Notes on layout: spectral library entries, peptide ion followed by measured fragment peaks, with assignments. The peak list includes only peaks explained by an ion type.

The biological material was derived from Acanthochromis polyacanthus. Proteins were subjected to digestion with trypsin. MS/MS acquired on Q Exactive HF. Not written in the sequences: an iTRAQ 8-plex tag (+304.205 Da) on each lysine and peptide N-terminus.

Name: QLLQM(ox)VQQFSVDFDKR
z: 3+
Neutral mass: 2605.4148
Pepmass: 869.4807
pk 101.0714 33.4 imm(Q)
pk 112.0871 7.0 imm(R-NH3)
pk 175.1188 67.3 y1
pk 305.2095 53.8 whole tag
pk 405.2731 15.3 a1
pk 433.2679 100.0 b1
pk 518.3544 13.7 a2
pk 546.3532 60.9 b2
pk 607.4150 71.1 y2
pk 659.4396 40.4 b3
pk 787.4995 45.2 b4
pk 1033.6002 8.5 b6
pk 1153.6115 14.5 y7-NH3
pk 1170.6555 29.3 y7
pk 1317.6881 19.9 y8
How sure: 99%